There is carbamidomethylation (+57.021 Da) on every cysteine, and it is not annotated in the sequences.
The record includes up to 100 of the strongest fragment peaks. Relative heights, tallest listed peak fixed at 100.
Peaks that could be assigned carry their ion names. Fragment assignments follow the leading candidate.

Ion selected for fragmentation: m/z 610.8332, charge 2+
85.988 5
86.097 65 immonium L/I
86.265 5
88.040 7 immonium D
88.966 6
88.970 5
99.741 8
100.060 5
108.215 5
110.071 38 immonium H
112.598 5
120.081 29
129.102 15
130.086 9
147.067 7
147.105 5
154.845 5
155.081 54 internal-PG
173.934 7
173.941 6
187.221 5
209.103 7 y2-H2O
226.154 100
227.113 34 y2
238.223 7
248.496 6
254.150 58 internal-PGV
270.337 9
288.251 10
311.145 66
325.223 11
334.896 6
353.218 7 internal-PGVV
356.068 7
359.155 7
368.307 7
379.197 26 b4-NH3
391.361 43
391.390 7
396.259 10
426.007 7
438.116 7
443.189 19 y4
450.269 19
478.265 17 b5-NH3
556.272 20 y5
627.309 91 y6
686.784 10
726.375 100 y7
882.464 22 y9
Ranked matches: {"QLPGVVALTDAH": "near certain"}
Monoisotopic mass: 1219.6561 Da
Precursor mass error: -3.5 ppm
Explained intensity: 55%
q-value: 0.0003
Precursor neutral mass: 1219.652 Da

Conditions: The sample analysed here came from Schistosoma mansoni. Digestion protease: trypsin. Which instrument? Q Exactive HF.